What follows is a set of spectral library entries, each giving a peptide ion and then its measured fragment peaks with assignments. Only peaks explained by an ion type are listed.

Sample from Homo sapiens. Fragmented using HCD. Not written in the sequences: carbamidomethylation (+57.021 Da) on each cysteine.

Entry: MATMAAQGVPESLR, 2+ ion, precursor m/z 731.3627
157.097|0.011 "internal GV"
175.090|0.067 "a2"
175.119|0.069 "y1"
200.103|0.012 "internal AQ"
203.085|0.154 "b2"
205.100|0.040 "internal TM-CO"
233.095|0.077 "internal TM"
271.140|0.020 "internal AAQ"
274.121|0.037 "internal MAA"
286.122|0.220 "b3-H2O"
304.132|0.352 "b3"
375.170|0.120 "internal ATMA"
375.234|0.092 "y3"
402.178|0.015 "internal MAAQ"
417.161|0.041 "b4-H2O"
435.173|0.039 "b4"
478.767|0.012 "y9++"
488.200|0.078 "b5-H2O"
506.208|0.043 "b5"
559.235|0.087 "b6-H2O"
577.242|0.036 "b6"
584.303|0.056 "y5-NH3"
601.330|1.000 "y5"
687.290|0.022 "b7-H2O"
700.399|0.102 "y6"
705.305|0.014 "b7"
744.322|0.015 "b8-H2O"
757.419|0.687 "y7"
762.329|0.021 "b8"
843.391|0.036 "b9-H2O"
861.393|0.016 "b9"
868.455|0.112 "y8-NH3"
885.478|0.448 "y8"
956.516|0.646 "y9"
1027.554|0.415 "y10"
1158.598|0.124 "y11"
1259.635|0.059 "y12"
Posterior probability: 0.99

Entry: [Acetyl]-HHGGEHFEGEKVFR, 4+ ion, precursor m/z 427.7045
102.054|0.186 "imm. E"
110.071|0.696 "imm. H"
120.081|0.713 "imm. F"
152.082|0.416 "a1"
175.119|0.383 "y1"
180.076|0.144 "b1"
211.131|0.074 "y3++"
266.665|0.128 "y4-NH3++"
275.180|0.128 "y4++"
299.127|0.305 "b2-H2O"
305.161|0.103 "y2-NH3"
317.133|0.081 "b2"
322.187|1.000 "y2"
334.139|0.067 "internal FEG"
340.140|0.209 "b6-H2O++"
368.212|0.171 "y6++"
381.152|0.129 "internal HGGE"
383.531|0.093 "y9+++"
421.256|0.838 "y3"
423.202|0.581 "precursor-H2O++++"
423.453|0.691 "precursor-NH3++++"
464.561|0.134 "y12+++"
478.192|0.232 "b8-H2O++"
504.278|0.082 "internal EKVF"
506.264|0.236 "y8++"
506.704|0.256 "b9-H2O++"
510.243|0.247 "y13+++"
542.214|0.110 "b5-H2O"
549.356|0.116 "y4"
571.228|0.165 "b10-H2O++"
574.804|0.100 "y9++"
679.273|0.133 "b6-H2O"
696.341|0.107 "y12++"
735.421|0.130 "y6"
864.464|0.137 "y7"
Posterior probability: 0.99

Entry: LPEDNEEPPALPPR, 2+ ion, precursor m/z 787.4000
175.119|0.131 "y1"
183.150|0.055 "a2"
211.145|0.055 "b2"
266.149|0.039 "internal PPA"
272.171|0.039 "y2"
340.189|0.031 "b3"
342.130|0.111 "internal PED"
352.199|0.067 "y3-NH3"
369.225|0.387 "y3"
374.231|0.015 "y7++"
379.234|0.049 "internal PPAL"
455.215|0.029 "b4"
456.173|0.044 "internal PEDN"
482.311|0.062 "y4"
553.350|0.015 "y5"
585.217|0.049 "internal PEDNE"
650.401|0.081 "y6"
681.281|0.030 "b6-NH3"
698.312|0.014 "b6"
730.423|0.016 "y7-NH3"
730.856|0.040 "y13++"
747.452|1.000 "y7"
799.353|0.014 "a7"
810.323|0.017 "b7-NH3"
827.347|0.040 "b7"
858.476|0.030 "y8-H2O"
876.496|0.106 "y8"
1005.532|0.044 "y9"
1092.493|0.053 "b10"
1119.588|0.077 "y10"
1205.573|0.014 "b11"
1234.608|0.077 "y11"
1345.645|0.014 "y12-H2O"
1363.655|0.038 "y12"
Posterior probability: 0.99

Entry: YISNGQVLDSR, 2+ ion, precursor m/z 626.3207
101.072|0.172 "imm. Q"
112.088|0.040 "imm. R-NH3"
136.076|1.000 "imm. Y"
173.129|0.046 "internal IS-CO"
175.119|0.284 "y1"
185.165|0.155 "internal VL-CO"
186.088|0.030 "internal GQ"
201.122|0.250 "internal IS"
213.160|0.066 "internal VL"
229.119|0.104 "internal LD"
249.160|0.871 "a2"
262.151|0.497 "y2"
277.156|0.066 "b2"
377.180|0.036 "y3"
490.265|0.063 "y4"
589.335|0.065 "y5"
717.385|0.029 "y6"
774.411|0.112 "y7"
888.453|0.116 "y8"
958.464|0.038 "y9-NH3"
975.487|0.566 "y9"
Posterior probability: 0.99

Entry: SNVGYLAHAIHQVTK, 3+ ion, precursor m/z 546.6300
101.071|0.123 "imm. Q"
110.072|0.362 "imm. H"
129.102|0.953 "y1-H2O"
130.086|0.122 "y1-NH3"
136.076|0.829 "imm. Y"
147.113|0.308 "y1"
174.087|0.060 "a2"
185.056|0.216 "b2-NH3"
202.082|1.000 "b2"
230.148|0.056 "y2-H2O"
248.160|0.260 "y2"
322.189|0.071 "internal LAH"
334.178|0.084 "internal GYL"
341.148|0.084 "b4-NH3"
347.229|0.061 "y3"
467.267|0.079 "y8++"
502.786|0.091 "y9++"
503.290|0.111 "y9++ M+1"
612.348|0.087 "y5"
669.372|0.445 "y12++"
718.898|0.075 "y13++"
725.431|0.117 "y6"
796.464|0.221 "y7"
933.521|0.120 "y8"
Posterior probability: 0.99